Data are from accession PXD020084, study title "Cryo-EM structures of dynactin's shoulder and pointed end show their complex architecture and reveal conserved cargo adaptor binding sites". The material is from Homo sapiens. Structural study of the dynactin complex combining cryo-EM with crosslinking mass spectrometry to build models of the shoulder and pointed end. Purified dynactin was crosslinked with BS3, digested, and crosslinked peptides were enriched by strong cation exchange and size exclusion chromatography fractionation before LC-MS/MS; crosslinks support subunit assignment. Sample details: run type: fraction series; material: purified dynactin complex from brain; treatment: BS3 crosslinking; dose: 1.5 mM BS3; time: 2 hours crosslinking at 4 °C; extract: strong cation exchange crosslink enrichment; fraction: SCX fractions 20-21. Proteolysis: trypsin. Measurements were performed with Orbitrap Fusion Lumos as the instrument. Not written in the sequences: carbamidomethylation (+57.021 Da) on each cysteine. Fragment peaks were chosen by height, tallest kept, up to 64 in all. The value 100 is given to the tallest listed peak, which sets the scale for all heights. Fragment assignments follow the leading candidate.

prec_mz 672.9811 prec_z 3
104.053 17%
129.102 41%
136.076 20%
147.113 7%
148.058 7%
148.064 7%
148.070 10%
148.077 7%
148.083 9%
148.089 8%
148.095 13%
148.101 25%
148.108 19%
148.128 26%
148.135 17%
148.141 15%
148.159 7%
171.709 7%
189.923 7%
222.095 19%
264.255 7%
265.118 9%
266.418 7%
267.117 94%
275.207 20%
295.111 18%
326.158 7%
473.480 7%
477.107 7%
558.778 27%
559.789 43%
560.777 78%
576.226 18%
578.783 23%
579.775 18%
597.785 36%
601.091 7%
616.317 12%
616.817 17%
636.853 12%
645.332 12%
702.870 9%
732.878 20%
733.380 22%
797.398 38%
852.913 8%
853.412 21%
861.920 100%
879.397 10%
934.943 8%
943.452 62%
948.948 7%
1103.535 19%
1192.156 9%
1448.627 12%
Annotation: 147.113 y(1)+, 275.207 y(2)+, 732.878 y(11)++, 797.398 y(12)++, 861.920 y(13)++, 943.452 y(14)++, 295.111 b(2)+, 129.102 y(1)-H2O+, 852.913 y(13)-H2O++, 853.412 y(13)-NH3++, 934.943 y(14)-NH3++, 267.117 a(2)+, 104.053 Imm-M, 136.076 Imm-Y, 733.380 y(11)++ isotope
Candidate: MYEEYQRQEEENIKK, 0.90
Modified residues: none
Elemental formula: C86H133N23O31S
Precursor mass error: -2.2 ppm
Intensity explained: 45%
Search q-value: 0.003
Organism: Homo sapiens